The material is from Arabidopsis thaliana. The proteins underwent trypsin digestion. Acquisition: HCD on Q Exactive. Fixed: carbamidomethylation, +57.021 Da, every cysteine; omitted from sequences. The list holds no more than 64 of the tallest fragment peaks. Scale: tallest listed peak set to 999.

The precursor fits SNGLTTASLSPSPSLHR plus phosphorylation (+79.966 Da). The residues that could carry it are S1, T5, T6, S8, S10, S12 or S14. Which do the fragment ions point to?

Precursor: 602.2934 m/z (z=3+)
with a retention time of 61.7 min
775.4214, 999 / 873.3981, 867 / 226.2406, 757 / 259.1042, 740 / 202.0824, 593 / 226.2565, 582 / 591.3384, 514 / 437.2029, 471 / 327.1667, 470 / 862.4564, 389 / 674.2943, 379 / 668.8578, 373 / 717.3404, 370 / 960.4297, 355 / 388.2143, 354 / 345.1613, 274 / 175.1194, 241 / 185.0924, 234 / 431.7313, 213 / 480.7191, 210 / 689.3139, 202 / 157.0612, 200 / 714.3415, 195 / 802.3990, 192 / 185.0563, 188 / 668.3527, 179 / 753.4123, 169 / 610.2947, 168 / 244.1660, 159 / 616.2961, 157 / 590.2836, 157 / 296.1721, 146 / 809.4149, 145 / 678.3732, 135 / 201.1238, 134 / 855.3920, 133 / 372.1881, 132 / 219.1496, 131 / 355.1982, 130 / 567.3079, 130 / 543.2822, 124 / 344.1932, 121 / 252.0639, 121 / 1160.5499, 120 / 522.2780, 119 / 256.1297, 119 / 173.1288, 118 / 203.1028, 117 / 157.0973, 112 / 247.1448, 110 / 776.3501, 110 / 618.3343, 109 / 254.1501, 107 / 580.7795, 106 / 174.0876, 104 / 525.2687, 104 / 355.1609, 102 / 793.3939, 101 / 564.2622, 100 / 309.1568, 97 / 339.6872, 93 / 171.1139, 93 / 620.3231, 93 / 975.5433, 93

On the basis of y5^2 at 345.1613 and y5 at 689.3139, the site that fits is S14, not S12. For y5^2 at 345.1613, y7^2 at 437.2029 and y7 at 873.3981, S14 gives a match and placement on S10 gives none. Fits S14, not S8: y7^2 at 437.2029, y7 at 873.3981 and y8 at 960.4297. The site turns out to be S14: SNGLTTASLSPSPS[Phospho]LHR.

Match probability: 99%
Peak identities: {"int. SP-CO": 157.0973, "int. GL": 171.1139, "int. SL-CO": 173.1288, "a2": 174.0876, "y1": 175.1194, "b2-NH3": 185.0563, "int. SP": 185.0924, "int. SL": 201.1238, "b2": 202.0824, "int. TT": 203.1028, "b3": 259.1042, "y5-H3PO4^2": 296.1721, "y6-H3PO4^2": 339.6872, "a4": 344.1932, "y5^2": 345.1613, "b4-NH3": 355.1609, "b4": 372.1881, "y7-H3PO4^2": 388.2143, "y8-H3PO4^2": 431.7313, "y7^2": 437.2029, "y8^2": 480.7191, "y11-H3PO4^2": 567.3079, "y10^2": 580.7795, "y5-H3PO4": 591.3384, "y11^2": 616.2961, "y13-H3PO4^2": 668.3527, "y6-H3PO4": 678.3732, "y5": 689.3139, "b8-H2O": 714.3415, "y13^2": 717.3404, "y15-H3PO4^2": 753.4123, "y7-H3PO4": 775.4214, "y6": 776.3501, "y15-H2O^2": 793.3939, "y15^2": 802.3990, "y7-H2O": 855.3920, "y8-H3PO4": 862.4564, "y7": 873.3981, "y8": 960.4297, "y9-H3PO4": 975.5433, "y10": 1160.5499}